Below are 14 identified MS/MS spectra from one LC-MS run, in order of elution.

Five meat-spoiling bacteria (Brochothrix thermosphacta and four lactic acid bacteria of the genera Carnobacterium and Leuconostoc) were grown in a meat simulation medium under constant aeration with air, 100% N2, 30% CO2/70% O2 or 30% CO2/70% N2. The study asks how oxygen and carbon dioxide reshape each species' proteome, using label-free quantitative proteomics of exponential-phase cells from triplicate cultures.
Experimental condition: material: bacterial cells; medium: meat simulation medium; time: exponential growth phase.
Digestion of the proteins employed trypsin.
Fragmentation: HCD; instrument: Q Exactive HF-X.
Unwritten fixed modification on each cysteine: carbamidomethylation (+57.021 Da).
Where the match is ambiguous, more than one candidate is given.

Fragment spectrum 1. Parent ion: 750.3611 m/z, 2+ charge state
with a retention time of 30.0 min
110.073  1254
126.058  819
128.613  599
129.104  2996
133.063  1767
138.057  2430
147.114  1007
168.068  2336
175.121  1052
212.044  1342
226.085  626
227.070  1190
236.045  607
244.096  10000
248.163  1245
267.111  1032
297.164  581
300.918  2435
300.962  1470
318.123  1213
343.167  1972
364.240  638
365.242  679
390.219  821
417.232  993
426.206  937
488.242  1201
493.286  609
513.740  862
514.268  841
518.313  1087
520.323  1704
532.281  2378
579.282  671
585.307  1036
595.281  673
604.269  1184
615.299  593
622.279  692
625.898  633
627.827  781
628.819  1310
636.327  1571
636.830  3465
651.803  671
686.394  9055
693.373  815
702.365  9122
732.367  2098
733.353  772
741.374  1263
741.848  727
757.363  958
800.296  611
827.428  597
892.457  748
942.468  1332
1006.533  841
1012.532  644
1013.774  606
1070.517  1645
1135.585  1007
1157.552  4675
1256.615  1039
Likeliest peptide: DQVSQDEIAHETK (99%)
Elemental formula: C61H98N18O26 | Backbone bonds with an ion: 9 of 12 | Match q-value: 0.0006 | Observed mass: 1498.708 Da
Ion assignments: imm H at 110.073, y1-H2O at 129.104, y1 at 147.114, b2-H2O at 226.085, b2-NH3 at 227.070, b2 at 244.096, y2 at 248.163, b3 at 343.167, y4 at 514.268, y10 2+ at 579.282, y5 at 585.307, y11 2+ at 628.819, p-NH3 2+ at 741.848, y7 at 827.428, y8 at 942.468, y9 at 1070.517, y10 at 1157.552, y11 at 1256.615

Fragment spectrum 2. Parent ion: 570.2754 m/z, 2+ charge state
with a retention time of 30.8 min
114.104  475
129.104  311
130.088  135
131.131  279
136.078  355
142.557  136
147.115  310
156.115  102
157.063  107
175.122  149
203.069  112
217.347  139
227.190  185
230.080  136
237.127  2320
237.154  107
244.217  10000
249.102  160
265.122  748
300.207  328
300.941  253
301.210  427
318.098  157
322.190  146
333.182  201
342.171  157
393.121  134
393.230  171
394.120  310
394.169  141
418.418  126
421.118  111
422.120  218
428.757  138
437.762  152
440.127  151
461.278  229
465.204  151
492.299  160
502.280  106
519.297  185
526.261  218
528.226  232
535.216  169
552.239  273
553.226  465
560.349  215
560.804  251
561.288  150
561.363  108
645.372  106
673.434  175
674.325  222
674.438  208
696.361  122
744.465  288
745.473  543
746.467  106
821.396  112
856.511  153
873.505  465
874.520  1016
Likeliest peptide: AGSGGNGM(ox)VAFR (90%)
Elemental formula: C46H74N16O16S | Backbone bonds with an ion: 5 of 11 | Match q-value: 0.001 | Observed mass: 1138.536 Da
Ion assignments: y1 at 175.122, y2 at 322.190, y3 at 393.230, y4 at 492.299, y6 at 696.361

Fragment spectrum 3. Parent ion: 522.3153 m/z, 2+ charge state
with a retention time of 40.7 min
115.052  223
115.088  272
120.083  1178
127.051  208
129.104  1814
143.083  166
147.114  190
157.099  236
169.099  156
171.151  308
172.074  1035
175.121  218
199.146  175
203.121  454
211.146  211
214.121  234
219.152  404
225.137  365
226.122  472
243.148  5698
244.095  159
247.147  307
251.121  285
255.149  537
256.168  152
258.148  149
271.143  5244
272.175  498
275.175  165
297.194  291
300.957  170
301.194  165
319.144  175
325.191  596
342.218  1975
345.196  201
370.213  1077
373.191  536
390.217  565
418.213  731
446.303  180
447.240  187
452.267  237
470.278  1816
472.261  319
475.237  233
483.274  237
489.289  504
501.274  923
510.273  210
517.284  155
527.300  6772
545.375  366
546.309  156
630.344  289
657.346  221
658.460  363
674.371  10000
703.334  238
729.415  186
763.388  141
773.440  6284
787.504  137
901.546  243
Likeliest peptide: AANEIVTVVK (90%)
Elemental formula: C46H82N12O15 | Backbone bonds with an ion: 6 of 9 | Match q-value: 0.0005 | Observed mass: 1042.616 Da
Ion assignments: a2 at 115.088, y1-H2O at 129.104, b2 at 143.083, y1 at 147.114, y4 at 446.303, y5 at 545.375, y6 at 658.460, y7 at 787.504, y8 at 901.546
Apparently also in the isolation window: GGGVVFGPTPR (2+, m/z 522.29): b2 at 115.052, b3 at 172.074, y1 at 175.121, b4 at 271.143, y2 at 272.175, b5 at 370.213, y4 at 470.278, b6 at 517.284, y5 at 527.300, y6 at 674.371, y7 at 773.440

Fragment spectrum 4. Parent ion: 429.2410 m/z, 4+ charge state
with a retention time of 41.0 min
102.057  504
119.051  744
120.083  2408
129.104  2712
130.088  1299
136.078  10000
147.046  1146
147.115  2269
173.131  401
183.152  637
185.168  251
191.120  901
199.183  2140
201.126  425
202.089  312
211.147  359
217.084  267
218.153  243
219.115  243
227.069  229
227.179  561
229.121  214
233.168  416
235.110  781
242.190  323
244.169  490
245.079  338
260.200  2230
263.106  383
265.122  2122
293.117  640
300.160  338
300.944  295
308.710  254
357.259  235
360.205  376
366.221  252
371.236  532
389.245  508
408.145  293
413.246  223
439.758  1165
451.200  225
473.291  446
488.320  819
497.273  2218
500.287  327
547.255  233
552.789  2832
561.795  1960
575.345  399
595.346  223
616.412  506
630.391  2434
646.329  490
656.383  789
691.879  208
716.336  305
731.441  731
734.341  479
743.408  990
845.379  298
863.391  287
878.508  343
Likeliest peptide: AFINHDKELASEVIK (90%)
Elemental formula: C77H124N20O24 | Backbone bonds with an ion: 5 of 14 | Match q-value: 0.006 | Observed mass: 1712.935 Da
Ion assignments: imm E at 102.057, imm F at 120.083, y1-H2O at 129.104, y1-NH3 at 130.088, y1 at 147.115, a2 at 191.120, b2 at 219.115, y2-H2O at 242.190, y2 at 260.200, y7-H2O 2+ at 371.236, b10-NH3 2+ at 561.795, y5 at 575.345, y12 2+ at 691.879
Apparently also in the isolation window: YEDFDKVELK (3+, m/z 429.22): b2 at 293.117, y3 at 389.245, b3 at 408.145, y5 at 616.412, y6 at 731.441, y7 at 878.508

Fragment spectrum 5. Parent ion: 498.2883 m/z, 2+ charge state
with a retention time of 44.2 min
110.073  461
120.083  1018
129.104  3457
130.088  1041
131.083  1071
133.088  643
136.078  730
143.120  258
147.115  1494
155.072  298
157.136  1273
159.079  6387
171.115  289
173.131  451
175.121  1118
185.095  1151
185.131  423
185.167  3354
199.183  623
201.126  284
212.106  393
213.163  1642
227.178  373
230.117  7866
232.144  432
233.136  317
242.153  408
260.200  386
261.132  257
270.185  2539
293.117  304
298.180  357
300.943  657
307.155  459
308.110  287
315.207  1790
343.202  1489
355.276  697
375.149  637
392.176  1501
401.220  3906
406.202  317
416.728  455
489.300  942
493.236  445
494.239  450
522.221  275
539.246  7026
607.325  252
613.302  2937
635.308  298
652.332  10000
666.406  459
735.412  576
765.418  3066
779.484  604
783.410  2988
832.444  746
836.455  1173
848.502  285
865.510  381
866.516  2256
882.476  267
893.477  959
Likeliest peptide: LVGLPDPER (99%)
Elemental formula: C44H74N12O14 | Backbone bonds with an ion: 6 of 8 | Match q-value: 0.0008 | Observed mass: 994.562 Da
Ion assignments: y1 at 175.121, a2 at 185.167, b2 at 213.163, b3 at 270.185, y5 2+ at 307.155, y3 at 401.220, y5 at 613.302, y7 at 783.410, y8 at 882.476

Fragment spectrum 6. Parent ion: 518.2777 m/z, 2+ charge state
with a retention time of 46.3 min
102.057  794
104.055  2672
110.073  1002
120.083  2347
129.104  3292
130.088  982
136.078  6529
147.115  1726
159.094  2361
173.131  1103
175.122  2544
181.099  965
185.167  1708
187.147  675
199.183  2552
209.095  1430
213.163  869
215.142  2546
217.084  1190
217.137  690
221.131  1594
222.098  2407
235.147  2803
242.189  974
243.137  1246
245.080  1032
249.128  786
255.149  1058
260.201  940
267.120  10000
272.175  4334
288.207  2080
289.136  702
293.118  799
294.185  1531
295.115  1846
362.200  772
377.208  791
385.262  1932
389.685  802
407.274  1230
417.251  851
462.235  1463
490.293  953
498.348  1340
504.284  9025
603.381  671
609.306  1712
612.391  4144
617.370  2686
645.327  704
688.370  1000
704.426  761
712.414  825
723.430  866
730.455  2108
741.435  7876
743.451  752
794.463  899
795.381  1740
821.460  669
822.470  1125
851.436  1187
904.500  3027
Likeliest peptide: MYENLIPR (99%)
Elemental formula: C46H74N12O13S | Backbone bonds with an ion: 7 of 7 | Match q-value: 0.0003 | Observed mass: 1034.541 Da
Ion assignments: imm E at 102.057, imm M at 104.055, imm Y at 136.078, y1 at 175.122, y2-NH3 at 255.149, a2 at 267.120, y2 at 272.175, b2 at 295.115, y3 at 385.262, y4 at 498.348, y5 at 612.391, y6-H2O at 723.430, y6 at 741.435, y7 at 904.500

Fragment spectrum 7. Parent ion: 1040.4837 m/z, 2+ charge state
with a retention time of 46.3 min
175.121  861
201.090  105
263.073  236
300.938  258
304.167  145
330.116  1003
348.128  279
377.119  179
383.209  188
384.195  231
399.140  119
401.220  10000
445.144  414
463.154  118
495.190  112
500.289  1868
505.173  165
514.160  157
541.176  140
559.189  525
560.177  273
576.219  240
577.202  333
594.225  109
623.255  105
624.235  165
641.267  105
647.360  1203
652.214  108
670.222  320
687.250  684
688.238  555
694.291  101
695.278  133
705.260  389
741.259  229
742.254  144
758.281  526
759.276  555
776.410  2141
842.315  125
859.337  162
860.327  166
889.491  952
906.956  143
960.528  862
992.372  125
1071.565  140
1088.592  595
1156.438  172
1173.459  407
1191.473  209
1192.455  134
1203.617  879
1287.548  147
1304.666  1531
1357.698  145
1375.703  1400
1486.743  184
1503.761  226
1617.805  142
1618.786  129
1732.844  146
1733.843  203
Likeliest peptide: EAM(ox)DNQATDQAIEFVPER (99%)
Elemental formula: C86H134N24O34S | Backbone bonds with an ion: 16 of 17 | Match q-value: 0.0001 | Observed mass: 2078.953 Da
Ion assignments: y1 at 175.121, b2 at 201.090, int M(ox)D at 263.073, y2 at 304.167, b3-H2O at 330.116, b3 at 348.128, int M(ox)DN at 377.119, y3-H2O at 383.209, y3-NH3 at 384.195, y3 at 401.220, b4-H2O at 445.144, b4 at 463.154, y4 at 500.289, b5-H2O at 559.189, b5-NH3 at 560.177, b5 at 577.202, y5 at 647.360, b6-H2O at 687.250, b6-NH3 at 688.238, b6 at 705.260, b7-H2O at 758.281, b7-NH3 at 759.276, y6 at 776.410, b8-H2O at 859.337, b8-NH3 at 860.327, y7 at 889.491, y8 at 960.528, b9 at 992.372, y9-NH3 at 1071.565, y9 at 1088.592, b11-H2O at 1173.459, b11 at 1191.473, y10 at 1203.617, y11 at 1304.666, y12-H2O at 1357.698, y12 at 1375.703, y13-NH3 at 1486.743, y13 at 1503.761, y14 at 1617.805, y15 at 1732.844, y15 M+1 at 1733.843

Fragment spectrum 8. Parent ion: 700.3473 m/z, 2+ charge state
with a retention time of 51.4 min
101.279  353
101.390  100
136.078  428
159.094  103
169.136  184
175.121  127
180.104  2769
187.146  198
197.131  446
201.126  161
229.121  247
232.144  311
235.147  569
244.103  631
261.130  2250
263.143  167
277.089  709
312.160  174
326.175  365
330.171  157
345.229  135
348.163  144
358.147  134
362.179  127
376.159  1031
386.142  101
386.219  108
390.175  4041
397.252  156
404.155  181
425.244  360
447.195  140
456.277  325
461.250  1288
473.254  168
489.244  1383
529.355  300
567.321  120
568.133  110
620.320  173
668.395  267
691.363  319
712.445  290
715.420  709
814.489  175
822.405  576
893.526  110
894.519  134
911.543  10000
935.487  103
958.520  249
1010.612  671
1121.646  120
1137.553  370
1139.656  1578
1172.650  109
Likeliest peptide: YVDSIMAFSPNR (90%)
Elemental formula: C62H94N16O19S | Backbone bonds with an ion: 8 of 11 | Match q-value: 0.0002 | Observed mass: 1398.680 Da
Ion assignments: imm Y at 136.078, y1 at 175.121, a2 at 235.147, b2 at 263.143, y3 at 386.219, b4-H2O at 447.195, y4 at 473.254, y5 at 620.320, y6 at 691.363, y7 at 822.405, y8 at 935.487, y10 at 1137.553
Apparently also in the isolation window: IM(ox)EVPVGEALIGR (2+, m/z 700.40): y2 at 232.144, b2 at 261.130, y3 at 345.229, b3 at 390.175, b4 at 489.244, y5 at 529.355, y7 at 715.420, y8 at 814.489, y9 at 911.543, y10 at 1010.612, y11 at 1139.656

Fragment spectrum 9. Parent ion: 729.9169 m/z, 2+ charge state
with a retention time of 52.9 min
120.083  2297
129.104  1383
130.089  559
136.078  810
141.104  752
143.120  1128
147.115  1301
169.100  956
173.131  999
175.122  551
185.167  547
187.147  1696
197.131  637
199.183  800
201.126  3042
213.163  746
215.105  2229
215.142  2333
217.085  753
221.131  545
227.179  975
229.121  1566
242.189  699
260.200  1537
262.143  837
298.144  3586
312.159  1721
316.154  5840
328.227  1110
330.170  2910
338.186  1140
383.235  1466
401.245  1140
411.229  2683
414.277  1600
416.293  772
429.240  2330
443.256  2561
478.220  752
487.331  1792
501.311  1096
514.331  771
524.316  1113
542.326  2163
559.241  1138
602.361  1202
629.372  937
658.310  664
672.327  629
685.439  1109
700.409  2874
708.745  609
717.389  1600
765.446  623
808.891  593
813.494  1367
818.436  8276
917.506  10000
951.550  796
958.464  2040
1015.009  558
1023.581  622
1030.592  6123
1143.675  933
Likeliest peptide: VDTLLVTDDAGVLK (99%)
Elemental formula: C64H111N15O23 | Backbone bonds with an ion: 11 of 13 | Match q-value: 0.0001 | Observed mass: 1457.819 Da
Ion assignments: y1-H2O at 129.104, y1-NH3 at 130.089, y1 at 147.115, int VT-CO at 173.131, int LV-CO at 185.167, int TL-CO at 187.147, int TL-H2O at 197.131, int LL-CO at 199.183, int VT at 201.126, int LV at 213.163, b2 at 215.105, int TL at 215.142, int DT at 217.085, int LL at 227.179, y2-H2O at 242.189, y2 at 260.200, b3-H2O at 298.144, int DTL-H2O at 312.159, b3 at 316.154, int TLL at 328.227, int DTL at 330.170, a4 at 401.245, b4-H2O at 411.229, y4 at 416.293, b4 at 429.240, int DTLL at 443.256, y5 at 487.331, a5 at 514.331, b5-H2O at 524.316, b5 at 542.326, y6 at 602.361, y7 at 717.389, y8 at 818.436, y9 at 917.506, y10 at 1030.592, y11 at 1143.675

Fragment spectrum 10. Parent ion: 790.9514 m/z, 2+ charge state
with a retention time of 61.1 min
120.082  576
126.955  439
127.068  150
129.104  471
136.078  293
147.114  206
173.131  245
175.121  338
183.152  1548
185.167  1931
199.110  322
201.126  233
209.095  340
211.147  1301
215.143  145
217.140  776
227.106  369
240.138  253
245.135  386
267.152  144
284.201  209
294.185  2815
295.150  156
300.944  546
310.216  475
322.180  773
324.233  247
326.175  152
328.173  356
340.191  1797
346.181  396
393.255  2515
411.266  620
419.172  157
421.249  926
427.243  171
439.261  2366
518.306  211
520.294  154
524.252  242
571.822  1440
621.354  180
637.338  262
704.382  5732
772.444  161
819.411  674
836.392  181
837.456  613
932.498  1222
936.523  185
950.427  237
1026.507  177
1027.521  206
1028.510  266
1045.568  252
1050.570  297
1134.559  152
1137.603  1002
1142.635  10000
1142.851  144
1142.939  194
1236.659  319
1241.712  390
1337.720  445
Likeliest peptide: EPLVPILDPSPFTR (99%)
Elemental formula: C74H117N17O21 | Backbone bonds with an ion: 8 of 13 | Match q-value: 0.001 | Observed mass: 1579.888 Da
Ion assignments: imm F at 120.082, y1 at 175.121, int PL-CO at 183.152, a2 at 199.110, b2-H2O at 209.095, int PL at 211.147, b2 at 227.106, int PLV at 310.216, b3-H2O at 322.180, int PIL at 324.233, int LDP at 326.175, b3 at 340.191, a4 at 411.266, b4-H2O at 421.249, b4 at 439.261, b5-H2O at 518.306, y4 at 520.294, y10 2+ at 571.822, y11 2+ at 621.354, y6 at 704.382, y7 at 819.411, y8 at 932.498, y10 at 1142.635, y11 at 1241.712
Apparently also in the isolation window: MITVSNVSLLFSDR (2+, m/z 791.43): b2 at 245.135, b3 at 346.181, y4 at 524.252, y5 at 637.338, y7 at 837.456, y8 at 936.523, y9 at 1050.570, y10 at 1137.603, y12 at 1337.720

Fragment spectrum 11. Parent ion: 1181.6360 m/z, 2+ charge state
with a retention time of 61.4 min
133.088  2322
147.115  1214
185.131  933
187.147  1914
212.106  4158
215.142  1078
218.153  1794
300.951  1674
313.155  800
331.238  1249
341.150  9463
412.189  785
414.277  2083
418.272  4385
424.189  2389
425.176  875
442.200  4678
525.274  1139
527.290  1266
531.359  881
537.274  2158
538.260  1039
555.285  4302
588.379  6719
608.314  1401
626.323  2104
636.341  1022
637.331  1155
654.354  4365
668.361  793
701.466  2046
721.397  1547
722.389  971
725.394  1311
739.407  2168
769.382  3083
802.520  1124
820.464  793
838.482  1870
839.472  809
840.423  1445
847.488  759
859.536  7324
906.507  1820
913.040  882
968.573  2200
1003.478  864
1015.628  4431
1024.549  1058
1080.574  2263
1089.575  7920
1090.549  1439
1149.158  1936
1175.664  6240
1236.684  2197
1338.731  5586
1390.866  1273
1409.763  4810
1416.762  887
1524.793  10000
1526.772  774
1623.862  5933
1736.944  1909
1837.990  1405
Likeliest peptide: LAPNETLVDAYCGVGTIGLSLAK (99%)
Elemental formula: C104H172N26O34S | Backbone bonds with an ion: 18 of 22 | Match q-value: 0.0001 | Observed mass: 2361.257 Da
Ion assignments: y1 at 147.115, b2 at 185.131, int TL-CO at 187.147, int PN at 212.106, int TL at 215.142, y2 at 218.153, y3 at 331.238, int PNE at 341.150, int APNE at 412.189, y4 at 418.272, int PNET at 442.200, b5 at 525.274, y5 at 531.359, int PNETL at 555.285, y6 at 588.379, b6-H2O at 608.314, b6 at 626.323, int PNETLV at 654.354, y7 at 701.466, b7-H2O at 721.397, b7-NH3 at 722.389, b7 at 739.407, y8 at 802.520, b8-H2O at 820.464, b8 at 838.482, y9 at 859.536, y11 at 1015.628, b10 at 1024.549, y21-H2O 2+ at 1080.574, y21 2+ at 1089.575, y12 at 1175.664, y13 at 1338.731, y14 at 1409.763, y15 at 1524.793, y16 at 1623.862, y17 at 1736.944, y18 at 1837.990

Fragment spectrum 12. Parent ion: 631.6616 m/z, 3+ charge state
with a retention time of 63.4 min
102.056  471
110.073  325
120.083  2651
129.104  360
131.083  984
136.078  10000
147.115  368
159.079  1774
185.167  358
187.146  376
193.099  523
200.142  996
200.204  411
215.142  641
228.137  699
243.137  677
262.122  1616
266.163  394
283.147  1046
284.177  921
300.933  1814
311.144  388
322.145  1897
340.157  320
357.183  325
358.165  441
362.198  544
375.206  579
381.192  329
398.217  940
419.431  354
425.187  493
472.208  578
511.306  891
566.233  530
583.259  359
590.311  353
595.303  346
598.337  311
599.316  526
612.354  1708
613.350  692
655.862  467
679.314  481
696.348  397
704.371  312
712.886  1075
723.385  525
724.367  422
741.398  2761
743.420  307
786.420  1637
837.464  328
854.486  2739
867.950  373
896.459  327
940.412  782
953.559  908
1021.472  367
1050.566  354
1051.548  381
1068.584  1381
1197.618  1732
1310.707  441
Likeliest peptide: TGYFNLEDVLETLNHK (99%)
Elemental formula: C85H129N21O28 | Backbone bonds with an ion: 15 of 15 | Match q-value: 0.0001 | Observed mass: 1891.963 Da
Ion assignments: imm E at 102.056, imm H at 110.073, imm F at 120.083, y1-H2O at 129.104, a2 at 131.083, imm Y at 136.078, y1 at 147.115, b2 at 159.079, int TL-CO at 187.146, int NL-CO at 200.142, int TL at 215.142, int NL at 228.137, int LE at 243.137, int FN at 262.122, y2-H2O at 266.163, int YF-CO at 283.147, y2 at 284.177, int YF at 311.144, b3 at 322.145, int LED-H2O at 340.157, int NLE at 357.183, int LED at 358.165, y6-H2O 2+ at 362.198, int FNL at 375.206, y3-NH3 at 381.192, y3 at 398.217, int YFN at 425.187, int NLED at 472.208, y4 at 511.306, b5-NH3 at 566.233, b5 at 583.259, y10-H2O 2+ at 590.311, y10 2+ at 599.316, y5 at 612.354, y11 2+ at 655.862, b6-NH3 at 679.314, b6 at 696.348, y12-NH3 2+ at 704.371, y12 2+ at 712.886, y6-H2O at 723.385, y6-NH3 at 724.367, y6 at 741.398, y13 2+ at 786.420, y7-NH3 at 837.464, y7 at 854.486, y14 2+ at 867.950, y15 2+ at 896.459, b8 at 940.412, y8 at 953.559, b9-H2O at 1021.472, y9-H2O at 1050.566, y9-NH3 at 1051.548, y9 at 1068.584, y10 at 1197.618, y11 at 1310.707

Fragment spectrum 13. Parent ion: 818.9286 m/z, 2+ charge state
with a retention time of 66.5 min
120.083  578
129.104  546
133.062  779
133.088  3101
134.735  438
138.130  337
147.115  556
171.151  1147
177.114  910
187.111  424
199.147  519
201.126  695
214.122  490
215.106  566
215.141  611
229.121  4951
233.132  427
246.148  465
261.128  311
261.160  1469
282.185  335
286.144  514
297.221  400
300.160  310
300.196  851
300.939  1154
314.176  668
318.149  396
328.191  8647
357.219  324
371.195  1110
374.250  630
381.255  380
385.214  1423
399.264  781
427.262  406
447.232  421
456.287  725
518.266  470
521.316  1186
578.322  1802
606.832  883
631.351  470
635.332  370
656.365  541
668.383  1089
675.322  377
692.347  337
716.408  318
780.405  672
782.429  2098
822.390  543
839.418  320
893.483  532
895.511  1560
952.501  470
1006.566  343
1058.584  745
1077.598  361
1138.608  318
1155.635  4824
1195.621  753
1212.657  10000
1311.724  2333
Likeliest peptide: AAAMAYQIVEEITLN (90%)
Elemental formula: C72H117N17O24S | Backbone bonds with an ion: 4 of 14 | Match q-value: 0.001 | Observed mass: 1635.843 Da
Ion assignments: y1 at 133.062, b3 at 214.122, y2-NH3 at 229.121, y2 at 246.148, y9 at 1058.584

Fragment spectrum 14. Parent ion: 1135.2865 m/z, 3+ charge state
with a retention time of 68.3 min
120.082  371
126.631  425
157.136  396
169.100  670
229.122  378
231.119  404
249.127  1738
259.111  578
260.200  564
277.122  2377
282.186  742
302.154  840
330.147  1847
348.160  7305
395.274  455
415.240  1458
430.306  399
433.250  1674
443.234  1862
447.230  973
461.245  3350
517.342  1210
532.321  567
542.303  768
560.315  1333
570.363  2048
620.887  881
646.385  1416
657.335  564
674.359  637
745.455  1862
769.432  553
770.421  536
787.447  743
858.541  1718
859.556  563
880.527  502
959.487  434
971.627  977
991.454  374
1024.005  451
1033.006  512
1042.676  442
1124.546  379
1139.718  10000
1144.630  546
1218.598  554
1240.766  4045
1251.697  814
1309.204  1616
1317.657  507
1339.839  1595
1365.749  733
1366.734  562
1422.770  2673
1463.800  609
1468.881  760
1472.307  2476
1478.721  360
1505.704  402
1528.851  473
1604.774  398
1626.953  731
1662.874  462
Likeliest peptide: EFAIVNLDTLNRFEDGTEVTPALLVESGIIK (99%)
Elemental formula: C153H247N37O50 | Backbone bonds with an ion: 21 of 30 | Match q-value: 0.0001 | Observed mass: 3402.838 Da
Ion assignments: imm F at 120.082, int PA at 169.100, int LD at 229.122, a2 at 249.127, b2-H2O at 259.111, y2 at 260.200, b2 at 277.122, int PAL at 282.186, b3-H2O at 330.147, b3 at 348.160, int PALL at 395.274, y4 at 430.306, a4 at 433.250, b4-H2O at 443.234, b4 at 461.245, y5 at 517.342, a5 at 532.321, b5-H2O at 542.303, b5 at 560.315, y11 2+ at 570.363, y12 2+ at 620.887, y6 at 646.385, b6-NH3 at 657.335, b6 at 674.359, y7 at 745.455, b7-H2O at 769.432, b7-NH3 at 770.421, b7 at 787.447, y8 at 858.541, b17-H2O 2+ at 959.487, y9 at 971.627, b18-H2O 2+ at 1024.005, b18 2+ at 1033.006, y11 at 1139.718, y21 2+ at 1144.630, y12 at 1240.766, y23 2+ at 1251.697, y24 2+ at 1309.204, y13 at 1339.839, y25 2+ at 1365.749, y26 2+ at 1422.770, y27-NH3 2+ at 1463.800, y14 at 1468.881, y27 2+ at 1472.307, y28 2+ at 1528.851, y16 at 1626.953, b14 at 1662.874